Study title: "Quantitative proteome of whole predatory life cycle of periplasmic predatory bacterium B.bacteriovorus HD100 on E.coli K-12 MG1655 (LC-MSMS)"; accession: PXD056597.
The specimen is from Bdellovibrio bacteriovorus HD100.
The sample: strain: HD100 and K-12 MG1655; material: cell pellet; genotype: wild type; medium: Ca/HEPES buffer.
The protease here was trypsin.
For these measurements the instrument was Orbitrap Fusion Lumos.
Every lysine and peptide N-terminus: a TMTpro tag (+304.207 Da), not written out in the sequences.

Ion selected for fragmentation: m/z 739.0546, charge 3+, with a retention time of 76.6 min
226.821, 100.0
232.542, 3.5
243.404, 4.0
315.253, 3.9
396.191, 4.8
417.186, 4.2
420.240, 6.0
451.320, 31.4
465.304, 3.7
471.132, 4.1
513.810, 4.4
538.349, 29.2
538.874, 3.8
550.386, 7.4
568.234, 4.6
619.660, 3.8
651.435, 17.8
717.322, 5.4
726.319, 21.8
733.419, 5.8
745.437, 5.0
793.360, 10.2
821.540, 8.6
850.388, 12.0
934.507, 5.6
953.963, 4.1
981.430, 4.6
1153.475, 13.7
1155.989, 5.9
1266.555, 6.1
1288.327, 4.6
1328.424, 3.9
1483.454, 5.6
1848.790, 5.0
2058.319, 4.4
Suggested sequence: DSNGDGMGDLQGLISK
Chance of being right: 99%
Share of listed intensity explained: 38%
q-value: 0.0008
Protein: Alpha-amylase (malA, Q6MKU9)
Residues: 24-39
Organism: Bdellovibrio bacteriovorus
Fragment annotation:
y_1: 451.320
y_2: 538.349
y_3: 651.435
y_5: 821.540
b_1: 420.240
b_5: 793.360
b_6: 850.388
b_7: 981.430
b_9: 1153.475
b_10: 1266.555